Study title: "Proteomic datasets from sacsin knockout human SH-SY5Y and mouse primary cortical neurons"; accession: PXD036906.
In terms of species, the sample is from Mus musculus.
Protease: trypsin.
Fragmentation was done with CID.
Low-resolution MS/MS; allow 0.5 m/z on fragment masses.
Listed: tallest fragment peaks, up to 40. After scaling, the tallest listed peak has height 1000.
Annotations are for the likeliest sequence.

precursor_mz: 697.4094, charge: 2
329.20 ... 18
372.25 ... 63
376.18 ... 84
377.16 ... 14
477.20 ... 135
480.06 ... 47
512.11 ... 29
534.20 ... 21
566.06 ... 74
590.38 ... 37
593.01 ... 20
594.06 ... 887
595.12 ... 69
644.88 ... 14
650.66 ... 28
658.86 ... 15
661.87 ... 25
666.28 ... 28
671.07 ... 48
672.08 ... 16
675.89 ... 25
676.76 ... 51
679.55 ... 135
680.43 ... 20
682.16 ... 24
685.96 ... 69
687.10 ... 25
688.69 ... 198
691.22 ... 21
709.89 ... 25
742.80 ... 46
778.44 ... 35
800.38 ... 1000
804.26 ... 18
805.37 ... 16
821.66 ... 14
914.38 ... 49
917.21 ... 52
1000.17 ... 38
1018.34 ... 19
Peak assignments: 376.18 is y_1; 377.16 is y_1 13C; 477.20 is y_2; 480.06 is b_2; 566.06 is a_3; 590.38 is y_3; 594.06 is b_3; 595.12 is b_3 13C; 691.22 is b_4; 800.38 is y_5; 804.26 is b_5; 914.38 is y_6; 917.21 is b_6; 1018.34 is b_7
ID: (tmt)-VC(triox)NPIITK(tmt) (high)
Calculated mass: 1392.8052 Da | Precursor error: -0.7 ppm | Bonds covered: 6 of 7 | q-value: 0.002 | Protein match: Heat shock cognate 71 kDa protein (Hspa8, P63017) | Protein positions: 602-609 | Residues whose order the peaks leave open: V1-C2